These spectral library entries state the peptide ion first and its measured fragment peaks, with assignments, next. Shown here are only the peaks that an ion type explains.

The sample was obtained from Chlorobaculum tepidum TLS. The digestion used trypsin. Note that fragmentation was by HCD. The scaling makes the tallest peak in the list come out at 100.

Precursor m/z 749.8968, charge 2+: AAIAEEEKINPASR
1243.63 <100> [y11] 1172.59 <87> [y10] 1043.55 <84> [y9] 914.51 <69> [y8] 430.24 <69> [y4]
544.28 <63> [y5] 657.37 <62> [y6] 256.17 <61> [b3] 785.46 <47> [y7] 622.32 <46> [y11^2+]
678.86 <42> [y12^2+] 201.09 <16> [internal AE] 1025.54 <15> [y9-18] 327.20 <11> [b4] 185.13 <11> [internal AI]
586.80 <11> [y10^2+] 527.25 <9> [y5-17] 299.21 <8> [a4]
Match confidence: 0.99

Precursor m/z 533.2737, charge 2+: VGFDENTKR
966.46 <100> [y8] 762.37 <94> [y6] 483.74 <73> [y8^2+] 647.35 <55> [y5] 455.22 <40> [y7^2+]
909.44 <38> [y7] 518.30 <26> [y4] 381.69 <17> [y6^2+] 404.26 <9> [y3] 263.10 <9> [internal FD]
745.35 <9> [y6-17] 205.10 <8> [internal GF] 315.17 <8> [y5-18^2+] 391.20 <7> [a4] 629.34 <7> [y5-18]
320.12 <7> [internal GFD] 303.21 <7> [y2] 324.18 <7> [y5^2+] 304.17 <6> [b3] 744.36 <6> [y6-18]
949.44 <6> [y8-17] 235.11 <4> [internal FD-28] 501.28 <4> [y4-17] 948.45 <4> [y8-18] 245.08 <4> [internal DE]
892.42 <4> [y7-17] 474.73 <4> [y8-18^2+] 419.19 <4> [b4] 446.22 <4> [b8^2+] 630.32 <3> [y5-17]
475.22 <3> [y8-17^2+] 524.26 <3> [parent-18^2+] 524.75 <2> [parent-17^2+]
Match confidence: 0.90